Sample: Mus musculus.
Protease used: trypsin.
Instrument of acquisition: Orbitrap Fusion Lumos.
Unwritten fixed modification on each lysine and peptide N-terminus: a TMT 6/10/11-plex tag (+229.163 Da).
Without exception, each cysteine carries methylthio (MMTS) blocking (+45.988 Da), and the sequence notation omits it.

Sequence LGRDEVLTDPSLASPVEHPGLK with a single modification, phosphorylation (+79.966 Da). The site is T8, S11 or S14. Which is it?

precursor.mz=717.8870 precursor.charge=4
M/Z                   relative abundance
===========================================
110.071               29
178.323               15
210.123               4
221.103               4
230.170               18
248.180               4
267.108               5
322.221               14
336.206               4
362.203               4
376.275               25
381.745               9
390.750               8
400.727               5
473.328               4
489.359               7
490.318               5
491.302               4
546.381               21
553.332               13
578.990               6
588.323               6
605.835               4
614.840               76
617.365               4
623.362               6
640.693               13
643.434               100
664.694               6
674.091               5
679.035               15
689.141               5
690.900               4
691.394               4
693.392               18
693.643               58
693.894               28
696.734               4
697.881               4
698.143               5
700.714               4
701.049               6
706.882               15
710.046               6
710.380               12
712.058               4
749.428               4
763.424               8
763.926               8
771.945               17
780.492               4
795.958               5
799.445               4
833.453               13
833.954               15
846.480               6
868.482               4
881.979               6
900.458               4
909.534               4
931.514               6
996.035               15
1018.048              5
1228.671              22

S14 bears the modification, and the peptide is LGRDEVLTDPSLAS[+79.9663]PVEHPGLK. A fit to b_11++ at 706.882 and b_12++ at 763.424 is obtained with S14 and not with S11. A modification at S14 accounts for b_9++ at 614.840, b_11++ at 706.882 and b_9 at 1228.671, whereas one at T8 does not.

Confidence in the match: very high, 99%
Peak assignments:
m/z 110.071: imm(H)
m/z 230.170: intact tag
m/z 267.108: int. EH
m/z 322.221: y_4++
m/z 336.206: b_4++
m/z 376.275: y_1
m/z 390.750: y_5++
m/z 400.727: b_5++
m/z 489.359: y_2
m/z 546.381: y_3
m/z 553.332: y_8++
m/z 605.835: b_9-H2O++
m/z 614.840: b_9++
m/z 623.362: y_10-H3PO4++
m/z 643.434: y_4
m/z 693.392: precursor-H3PO4++++
m/z 697.881: b_11-H2O++
m/z 706.882: b_11++
m/z 763.424: b_12++
m/z 763.926: b_12++ M+1
m/z 771.945: y_13-H3PO4++
m/z 780.492: y_5
m/z 833.453: b_14-H3PO4++
m/z 833.954: b_14-H3PO4++ M+1
m/z 881.979: b_15-H3PO4++
m/z 909.534: y_6
m/z 931.514: b_16-H3PO4++
m/z 996.035: b_17-H3PO4++
m/z 1228.671: b_9